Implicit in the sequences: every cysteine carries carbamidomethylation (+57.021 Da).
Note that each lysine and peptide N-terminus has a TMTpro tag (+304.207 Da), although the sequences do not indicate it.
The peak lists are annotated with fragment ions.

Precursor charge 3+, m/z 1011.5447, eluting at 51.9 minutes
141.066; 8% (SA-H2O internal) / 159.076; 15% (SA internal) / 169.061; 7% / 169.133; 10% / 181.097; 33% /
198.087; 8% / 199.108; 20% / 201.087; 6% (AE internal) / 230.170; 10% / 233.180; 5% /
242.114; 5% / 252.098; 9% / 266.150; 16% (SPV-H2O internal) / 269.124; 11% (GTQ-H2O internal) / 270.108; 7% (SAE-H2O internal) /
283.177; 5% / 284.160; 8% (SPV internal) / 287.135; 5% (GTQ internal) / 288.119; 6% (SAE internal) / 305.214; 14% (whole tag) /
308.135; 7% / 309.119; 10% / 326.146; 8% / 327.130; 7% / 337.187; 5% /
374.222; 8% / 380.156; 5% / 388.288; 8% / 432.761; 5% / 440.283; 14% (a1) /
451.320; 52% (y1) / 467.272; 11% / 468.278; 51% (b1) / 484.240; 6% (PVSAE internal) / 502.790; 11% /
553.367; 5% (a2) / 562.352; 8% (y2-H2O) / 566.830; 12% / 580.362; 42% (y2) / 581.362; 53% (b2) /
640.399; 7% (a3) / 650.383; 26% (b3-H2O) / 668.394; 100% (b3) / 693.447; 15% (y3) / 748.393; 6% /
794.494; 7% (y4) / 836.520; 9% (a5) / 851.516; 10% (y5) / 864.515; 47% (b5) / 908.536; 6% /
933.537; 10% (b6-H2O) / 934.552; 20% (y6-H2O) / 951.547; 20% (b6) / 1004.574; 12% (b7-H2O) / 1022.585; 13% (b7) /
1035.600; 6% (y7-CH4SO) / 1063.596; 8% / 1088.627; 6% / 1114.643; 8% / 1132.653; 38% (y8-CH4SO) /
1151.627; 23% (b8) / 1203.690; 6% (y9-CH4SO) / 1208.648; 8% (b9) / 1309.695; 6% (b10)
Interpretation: YLSPVSAEGTQGGTIAPM(+15.99)TGTIEK
Confidence: 0.99
Modified residues: oxidation on M18 | Molecular formula: C120[13C]14H220N28[15N]4O44S | Precursor mass error: +3.0 ppm | Share of listed intensity explained: 75% | Organism: Rattus norvegicus

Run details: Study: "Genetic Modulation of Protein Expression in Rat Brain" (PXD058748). Taxon: Rattus norvegicus. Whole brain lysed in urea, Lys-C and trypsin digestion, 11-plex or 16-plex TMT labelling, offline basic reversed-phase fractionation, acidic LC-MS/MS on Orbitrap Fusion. Experimental condition: material: whole brain. Digest: trypsin. Spectra were acquired by HCD fragmentation; the instrument was Orbitrap Fusion.